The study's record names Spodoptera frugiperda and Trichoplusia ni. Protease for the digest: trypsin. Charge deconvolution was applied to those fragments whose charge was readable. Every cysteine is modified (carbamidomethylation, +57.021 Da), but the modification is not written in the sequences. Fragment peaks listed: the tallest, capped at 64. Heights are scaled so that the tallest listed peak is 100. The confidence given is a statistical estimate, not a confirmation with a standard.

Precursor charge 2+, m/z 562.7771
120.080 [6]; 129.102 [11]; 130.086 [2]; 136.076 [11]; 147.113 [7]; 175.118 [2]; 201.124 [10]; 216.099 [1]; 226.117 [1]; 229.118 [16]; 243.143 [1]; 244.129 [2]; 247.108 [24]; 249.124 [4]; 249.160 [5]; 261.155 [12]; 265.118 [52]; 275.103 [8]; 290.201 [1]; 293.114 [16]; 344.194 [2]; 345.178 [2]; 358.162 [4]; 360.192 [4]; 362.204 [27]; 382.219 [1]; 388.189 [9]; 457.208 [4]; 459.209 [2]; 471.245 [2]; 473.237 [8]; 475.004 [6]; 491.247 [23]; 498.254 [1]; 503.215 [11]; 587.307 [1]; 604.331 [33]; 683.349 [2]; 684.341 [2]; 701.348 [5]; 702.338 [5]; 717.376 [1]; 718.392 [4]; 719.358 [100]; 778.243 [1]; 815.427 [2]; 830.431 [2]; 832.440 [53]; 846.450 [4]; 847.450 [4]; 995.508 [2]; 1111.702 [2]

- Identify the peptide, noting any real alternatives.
  EYIDLETNK (confidence 0.99)

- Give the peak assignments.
  147.113 = y1 | 261.155 = y2 | 362.204 = y3 | 491.247 = y4 | 604.331 = y5 | 719.358 = y6 | 832.440 = y7 | 995.508 = y8 | 498.254 = y8²⁺ | 293.114 = b2 | 129.102 = y1-H2O | 130.086 = y1-NH3 | 244.129 = y2-NH3 | 344.194 = y3-H2O | 345.178 = y3-NH3 | 473.237 = y4-H2O | 587.307 = y5-NH3 | 701.348 = y6-H2O | 702.338 = y6-NH3 | 275.103 = b2-H2O | 388.189 = b3-H2O | 503.215 = b4-H2O | 265.118 = a2 | 201.124 = internal-ID-CO | 216.099 = internal-TN | 229.118 = internal-ID | 358.162 = internal-DLE | 459.209 = internal-DLET | 471.245 = internal-IDLE | 136.076 = Imm-Y

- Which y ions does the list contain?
  y1, y2, y3, y4, y5, y6, y7 and y8.

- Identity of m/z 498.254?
  m/z 498.254 is assigned as y8²⁺, that is, the last 8 residues (YIDLETNK), charge 2+.

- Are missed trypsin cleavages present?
  None.